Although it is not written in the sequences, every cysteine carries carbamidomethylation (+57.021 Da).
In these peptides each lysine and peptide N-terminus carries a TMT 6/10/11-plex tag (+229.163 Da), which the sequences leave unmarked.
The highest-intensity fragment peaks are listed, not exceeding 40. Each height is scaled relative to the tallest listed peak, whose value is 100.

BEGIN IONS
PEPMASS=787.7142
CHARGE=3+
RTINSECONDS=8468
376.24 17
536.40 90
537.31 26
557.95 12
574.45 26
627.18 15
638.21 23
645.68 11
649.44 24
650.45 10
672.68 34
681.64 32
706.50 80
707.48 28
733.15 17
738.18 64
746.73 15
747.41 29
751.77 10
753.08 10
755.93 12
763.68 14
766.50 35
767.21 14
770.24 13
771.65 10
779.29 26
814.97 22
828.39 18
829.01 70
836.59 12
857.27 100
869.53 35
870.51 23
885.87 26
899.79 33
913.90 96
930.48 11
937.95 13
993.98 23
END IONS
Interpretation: HLDQIMM[Oxidation]CSMYGICK
How sure: tentative, 60%
Other possibilities: HLDQIM[Oxidation]MCSMYGICK (tentative, 40%)
Localization is not certain.
Precursor neutral mass: 2360.121 Da
Assignments, taking the likeliest candidate: 376.24 y1, 536.40 y2, 649.44 y3, 706.50 y4, 869.53 y5, 763.68 y10 2+, 836.59 b5, 557.95 b7 2+, 681.64 b9 2+, 746.73 b10 2+, 828.39 b11 2+, 857.27 b12 2+, 913.90 b13 2+, 537.31 y2 iso1, 650.45 y3 iso1, 707.48 y4 iso1, 870.51 y5 iso1

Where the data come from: The biological material was derived from Homo sapiens. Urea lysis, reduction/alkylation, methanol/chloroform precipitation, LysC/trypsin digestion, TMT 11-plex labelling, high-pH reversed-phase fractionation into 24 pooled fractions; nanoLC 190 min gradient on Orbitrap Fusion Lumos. Experimental condition: run type: fraction series; strain: Jurkat; material: cells; health: T-cell acute lymphoblastic leukemia cell line; time: 4 hours; tmt channels: vehicle (DMSO) x3, ALV1 1 µM, ALV2 1 µM; fraction: 13. The enzyme used for digestion was trypsin. The fragmentation method was CID, and the measurements were made on Orbitrap Fusion Lumos. Fragment m/z values are accurate only to about 0.5.